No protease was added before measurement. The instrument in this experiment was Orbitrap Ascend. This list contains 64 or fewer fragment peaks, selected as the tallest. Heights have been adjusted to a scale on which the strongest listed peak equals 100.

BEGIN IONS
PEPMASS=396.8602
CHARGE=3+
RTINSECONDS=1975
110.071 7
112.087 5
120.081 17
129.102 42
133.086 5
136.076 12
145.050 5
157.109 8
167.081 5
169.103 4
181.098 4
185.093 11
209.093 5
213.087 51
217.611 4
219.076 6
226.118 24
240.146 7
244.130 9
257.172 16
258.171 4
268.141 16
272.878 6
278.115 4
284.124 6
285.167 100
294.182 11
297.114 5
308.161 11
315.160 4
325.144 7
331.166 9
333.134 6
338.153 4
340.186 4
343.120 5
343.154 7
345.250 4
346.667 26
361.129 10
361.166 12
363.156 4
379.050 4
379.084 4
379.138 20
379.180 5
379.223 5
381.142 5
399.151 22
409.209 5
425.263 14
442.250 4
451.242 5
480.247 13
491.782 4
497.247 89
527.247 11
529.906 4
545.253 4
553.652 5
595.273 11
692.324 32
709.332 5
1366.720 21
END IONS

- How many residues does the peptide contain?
  Peptide length = 10 residues.

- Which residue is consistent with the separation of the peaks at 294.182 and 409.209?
  The gap equals 115.027 and corresponds to aspartate (D), which has a residue mass of 115.027.

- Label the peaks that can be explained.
  - Imm-R-NH3, 112.09
- Imm-F, 120.08
- int. PD-CO, 185.09
- int. PD, 213.09
- int. QP, 226.12
- int. DK, 244.13
- a2, 257.17
- b2-NH3, 268.14
- int. PDA, 284.12
- b2, 285.17
- y2, 294.18
- y6-NH3++, 338.15
- y6++, 346.67
- int. DPDA, 399.15
- y3, 409.21
- y4, 480.25
- b4, 497.25
- int. PDADK, 527.25
- y5, 595.27
- y6, 692.32
- b6, 709.33

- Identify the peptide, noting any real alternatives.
  RQPDPDADKF (very strong, 99%)

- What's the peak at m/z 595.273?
  The signal at m/z 595.273 is annotated y5: the last 5 residues (DADKF), charge 1+.

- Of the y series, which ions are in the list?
  y2, y3, y4, y5 and y6.

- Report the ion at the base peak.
  The peak at m/z 285.167 is assigned to b2, which represents the first 2 residues (RQ), charge 1+.